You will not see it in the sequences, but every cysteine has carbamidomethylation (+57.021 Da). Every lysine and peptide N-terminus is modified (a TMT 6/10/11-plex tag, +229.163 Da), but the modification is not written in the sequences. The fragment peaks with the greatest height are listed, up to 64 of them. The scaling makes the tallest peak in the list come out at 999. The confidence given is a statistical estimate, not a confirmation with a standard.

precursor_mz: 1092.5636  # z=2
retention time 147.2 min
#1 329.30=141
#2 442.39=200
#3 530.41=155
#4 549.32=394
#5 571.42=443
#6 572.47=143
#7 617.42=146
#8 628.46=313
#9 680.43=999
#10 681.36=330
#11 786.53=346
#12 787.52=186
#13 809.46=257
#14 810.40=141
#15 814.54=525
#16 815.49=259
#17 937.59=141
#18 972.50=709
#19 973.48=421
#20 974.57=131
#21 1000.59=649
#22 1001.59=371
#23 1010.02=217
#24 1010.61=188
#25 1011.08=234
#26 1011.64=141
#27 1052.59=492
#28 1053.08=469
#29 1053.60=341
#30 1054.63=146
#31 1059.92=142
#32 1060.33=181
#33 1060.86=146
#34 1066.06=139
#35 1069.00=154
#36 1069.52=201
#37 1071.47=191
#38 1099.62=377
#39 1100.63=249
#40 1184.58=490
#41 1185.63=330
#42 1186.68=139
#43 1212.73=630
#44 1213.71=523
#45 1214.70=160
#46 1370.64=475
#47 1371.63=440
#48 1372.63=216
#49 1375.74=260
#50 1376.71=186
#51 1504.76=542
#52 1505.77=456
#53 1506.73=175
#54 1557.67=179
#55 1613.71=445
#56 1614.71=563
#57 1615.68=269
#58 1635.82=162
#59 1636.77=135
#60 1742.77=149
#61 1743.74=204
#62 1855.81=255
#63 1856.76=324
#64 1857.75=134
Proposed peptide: VLEGWWVLYEMPNYR
Assignment confidence: 0.99
Modifications: only the fixed ones | Backbone bonds with an ion: 11 of 14 | Neutral mass: 2183.113 Da | Order taken from the database: P12-R15
Labelled peaks: 329.30 = b1 | 442.39 = b2 | 549.32 = y4 | 571.42 = b3 | 572.47 = b3 M+1 | 628.46 = b4 | 680.43 = y5 | 681.36 = y5 M+1 | 786.53 = a5 | 809.46 = y6 | 810.40 = y6 M+1 | 814.54 = b5 | 815.49 = b5 M+1 | 972.50 = y7 | 973.48 = y7 M+1 | 1000.59 = b6 | 1001.59 = b6 M+1 | 1099.62 = b7 | 1100.63 = b7 M+1 | 1184.58 = y9 | 1185.63 = y9 M+1 | 1212.73 = b8 | 1213.71 = b8 M+1 | 1370.64 = y10 | 1371.63 = y10 M+1 | 1375.74 = b9 | 1376.71 = b9 M+1 | 1504.76 = b10 | 1505.77 = b10 M+1 | 1613.71 = y12 | 1635.82 = b11 | 1636.77 = b11 M+1 | 1742.77 = y13 | 1855.81 = y14 | 1856.76 = y14 M+1

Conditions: Species listed for the study: Homo sapiens and Bos taurus. Experimental condition: material: eye lens; extract: tryptic peptides, high-pH reversed-phase fraction; fraction: 4. The digesting enzyme was trypsin. Instrument: Orbitrap Fusion Lumos; fragmentation: CID. Low-resolution MS/MS; allow 0.5 m/z on fragment masses.